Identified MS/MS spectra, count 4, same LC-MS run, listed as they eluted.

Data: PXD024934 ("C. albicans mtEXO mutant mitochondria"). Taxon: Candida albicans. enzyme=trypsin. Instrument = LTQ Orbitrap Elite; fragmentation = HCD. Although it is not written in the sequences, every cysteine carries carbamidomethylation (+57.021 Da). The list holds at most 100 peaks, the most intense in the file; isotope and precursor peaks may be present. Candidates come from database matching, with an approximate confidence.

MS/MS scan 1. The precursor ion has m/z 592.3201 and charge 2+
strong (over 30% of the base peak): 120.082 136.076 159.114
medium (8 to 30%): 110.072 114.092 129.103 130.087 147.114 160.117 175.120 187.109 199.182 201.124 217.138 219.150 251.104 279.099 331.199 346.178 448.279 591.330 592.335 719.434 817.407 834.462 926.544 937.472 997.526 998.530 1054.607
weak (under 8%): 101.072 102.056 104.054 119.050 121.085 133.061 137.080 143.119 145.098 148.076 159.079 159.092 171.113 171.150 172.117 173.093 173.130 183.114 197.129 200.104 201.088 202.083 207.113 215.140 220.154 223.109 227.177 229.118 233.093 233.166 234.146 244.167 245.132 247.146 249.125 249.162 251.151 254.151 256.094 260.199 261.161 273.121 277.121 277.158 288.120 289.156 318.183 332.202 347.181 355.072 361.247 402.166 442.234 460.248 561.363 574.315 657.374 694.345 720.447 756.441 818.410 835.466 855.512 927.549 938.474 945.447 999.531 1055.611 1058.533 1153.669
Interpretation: SVYN(deam)GTLSTLK, probability 0.85 or other, probability 0.15
Protein's organism: Candida albicans; Neutral mass: 1182.626 Da; Residues whose order the peaks leave open: S1-V2, G5-T6
Annotation:
* 129.103 = y1-H2O
* 130.087 = y1-NH3
* 136.076 = imm(Y)
* 137.080 = imm(Y) isotope
* 147.114 = y1
* 159.114 = a2
* 160.117 = a2 isotope
* 187.109 = b2
* 260.199 = y2
* 361.247 = y3
* 448.279 = y4
* 561.363 = y5
* 719.434 = y7
* 834.462 = y8
* 835.466 = y8 isotope
* 997.526 = y9
* 998.530 = y9 isotope
* 999.531 = y9 2nd isotope

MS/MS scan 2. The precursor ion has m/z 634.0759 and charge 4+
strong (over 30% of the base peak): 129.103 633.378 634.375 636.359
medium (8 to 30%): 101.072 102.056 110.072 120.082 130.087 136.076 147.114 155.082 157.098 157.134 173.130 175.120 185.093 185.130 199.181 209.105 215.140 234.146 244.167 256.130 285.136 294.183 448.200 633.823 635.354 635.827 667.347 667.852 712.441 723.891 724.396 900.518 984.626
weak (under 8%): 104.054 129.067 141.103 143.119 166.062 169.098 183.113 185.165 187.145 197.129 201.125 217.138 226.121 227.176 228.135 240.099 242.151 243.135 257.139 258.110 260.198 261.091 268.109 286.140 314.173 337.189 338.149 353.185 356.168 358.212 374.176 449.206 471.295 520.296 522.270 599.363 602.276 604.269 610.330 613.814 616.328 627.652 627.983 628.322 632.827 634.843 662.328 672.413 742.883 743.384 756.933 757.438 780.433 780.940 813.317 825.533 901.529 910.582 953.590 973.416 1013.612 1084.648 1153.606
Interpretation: FHYPGNQELLNAVRPGYENVSK at M+1, probability 0.90
Protein's organism: Candida albicans; Neutral mass: 2532.274 Da (M+1 peak); Residues whose order the peaks leave open: F1-H2, P4-G5, N6-E8, A12-V20
Annotation:
* 101.072 = imm(Q)
* 102.056 = imm(E)
* 110.072 = imm(H)
* 120.082 = imm(F)
* 129.103 = y1-H2O
* 130.087 = y1-NH3
* 136.076 = imm(Y)
* 147.114 = y1
* 234.146 = y2
* 257.139 = a2
* 285.136 = b2
* 286.140 = b2 isotope
* 448.200 = b3
* 449.206 = b3 isotope
* 602.276 = b5
* 610.330 = y11^2+
* 633.823 = precursor^4+
* 667.347 = y12^2+
* 667.852 = y12^2+ isotope
* 723.891 = y13^2+
* 724.396 = y13^2+ isotope
* 780.433 = y14^2+
* 780.940 = y14^2+ isotope
* 973.416 = b8

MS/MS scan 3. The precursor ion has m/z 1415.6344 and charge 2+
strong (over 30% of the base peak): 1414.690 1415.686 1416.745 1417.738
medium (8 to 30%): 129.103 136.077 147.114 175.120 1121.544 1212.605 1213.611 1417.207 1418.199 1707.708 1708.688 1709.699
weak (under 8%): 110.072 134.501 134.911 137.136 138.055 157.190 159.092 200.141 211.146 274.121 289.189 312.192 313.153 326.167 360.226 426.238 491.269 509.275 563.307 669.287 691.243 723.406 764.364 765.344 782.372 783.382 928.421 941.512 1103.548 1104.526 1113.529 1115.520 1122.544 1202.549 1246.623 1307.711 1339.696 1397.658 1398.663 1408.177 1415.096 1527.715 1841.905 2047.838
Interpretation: LPTNPDGSPLEPEMMSDEYYAMAAAK at M+2, probability 0.90
Protein's organism: Candida albicans; Neutral mass: 2829.254 Da (M+2 peak); Residues whose order the peaks leave open: L1-P2, P5-S8, P9-E11, P12-A21
Annotation:
* 129.103 = y1-H2O
* 136.077 = imm(Y)
* 147.114 = y1
* 200.141 = y2-H2O
* 211.146 = b2
* 274.121 = int. AMA
* 289.189 = y3
* 312.192 = b3
* 313.153 = int. PTN
* 360.226 = y4
* 426.238 = b4
* 491.269 = y5
* 691.243 = int. PEMMSD
* 764.364 = b8-H2O
* 765.344 = b8-NH3
* 782.372 = b8
* 783.382 = b8 isotope
* 1103.548 = b11-H2O
* 1104.526 = b11-NH3
* 1121.544 = b11
* 1122.544 = b11 isotope
* 1707.708 = y15

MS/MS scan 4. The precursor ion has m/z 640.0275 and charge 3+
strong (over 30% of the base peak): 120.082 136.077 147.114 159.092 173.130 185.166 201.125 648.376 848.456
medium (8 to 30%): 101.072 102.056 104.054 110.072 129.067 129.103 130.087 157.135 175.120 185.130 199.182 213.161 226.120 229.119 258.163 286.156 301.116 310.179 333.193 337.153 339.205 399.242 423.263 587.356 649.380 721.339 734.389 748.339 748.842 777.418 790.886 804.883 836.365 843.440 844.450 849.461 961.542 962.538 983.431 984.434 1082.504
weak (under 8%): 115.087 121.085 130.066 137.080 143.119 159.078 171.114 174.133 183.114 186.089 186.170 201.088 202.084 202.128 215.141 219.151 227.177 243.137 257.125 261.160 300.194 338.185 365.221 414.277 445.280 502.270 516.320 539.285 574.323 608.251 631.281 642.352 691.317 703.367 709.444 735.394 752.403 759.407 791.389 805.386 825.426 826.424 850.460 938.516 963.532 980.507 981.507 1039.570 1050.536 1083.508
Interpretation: LVWVGSNSLLAEPQLYK at M+1, probability 0.99
Protein's organism: Candida albicans; Neutral mass: 1917.061 Da (M+1 peak); Residues whose order the peaks leave open: L1-V2, V4-S8, P13-Q14
Annotation:
* 101.072 = imm(Q)
* 102.056 = imm(E)
* 129.103 = y1-H2O
* 130.087 = y1-NH3
* 136.077 = imm(Y)
* 137.080 = imm(Y) isotope
* 147.114 = y1
* 159.092 = imm(W)
* 185.166 = a2
* 186.170 = a2 isotope
* 213.161 = b2
* 310.179 = y2
* 339.205 = int. PQL
* 399.242 = b3
* 423.263 = y3
* 502.270 = int. PQLY
* 648.376 = y5
* 649.380 = y5 isotope
* 759.407 = y6-H2O
* 777.418 = y6
* 825.426 = b8-H2O
* 826.424 = b8-H2O isotope
* 843.440 = b8
* 844.450 = y15-NH3^2+
* 848.456 = y7
* 849.461 = y7 isotope
* 850.460 = y7 2nd isotope
* 938.516 = b9-H2O
* 961.542 = y8
* 962.538 = y8 isotope